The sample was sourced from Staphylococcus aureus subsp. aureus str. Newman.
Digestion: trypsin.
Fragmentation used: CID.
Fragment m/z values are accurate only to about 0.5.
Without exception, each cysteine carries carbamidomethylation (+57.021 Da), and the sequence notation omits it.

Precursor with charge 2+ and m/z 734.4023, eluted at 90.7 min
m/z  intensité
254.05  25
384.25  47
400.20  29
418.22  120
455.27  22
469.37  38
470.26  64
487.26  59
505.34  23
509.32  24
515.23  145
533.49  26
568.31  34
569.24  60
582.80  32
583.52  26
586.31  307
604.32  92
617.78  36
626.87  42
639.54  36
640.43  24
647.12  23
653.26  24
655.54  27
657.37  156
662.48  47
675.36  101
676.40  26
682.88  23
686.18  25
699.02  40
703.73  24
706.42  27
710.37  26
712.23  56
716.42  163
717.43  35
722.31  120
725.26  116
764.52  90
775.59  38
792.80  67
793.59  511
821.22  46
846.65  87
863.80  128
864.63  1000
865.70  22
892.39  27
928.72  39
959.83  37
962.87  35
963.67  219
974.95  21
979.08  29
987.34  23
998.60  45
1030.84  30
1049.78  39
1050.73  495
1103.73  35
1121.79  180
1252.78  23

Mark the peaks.
470.26 (y4) | 583.52 (y5 +I) | 793.59 (y7 +PI) | 864.63 (y8 +A) | 963.67 (y9 +V) | 1050.73 (y10 +S) | 1121.79 (y11 +A) | 1252.78 (y12 +M) | 626.87 (y12²⁺) | 662.48 (y13²⁺ +A) | 418.22 (b5) | 505.34 (b6 +S) | 604.32 (b7 +V) | 675.36 (b8 +A) | 998.60 (b11 +PII) | 775.59 (y7-H2O) | 846.65 (y8-H2O) | 1103.73 (y11-H2O) | 400.20 (b5-H2O) | 487.26 (b6-H2O) | 586.31 (b7-H2O) | 657.37 (b8-H2O) | 725.26 (parent-H2O²⁺) | 676.40 (b8 isotope) | 865.70 (y8 isotope)

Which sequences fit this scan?
SGAMASVAPIISEVK[Label:13C(6)15N(2)] 0.99

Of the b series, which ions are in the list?
b5, b6, b7, b8 and b11.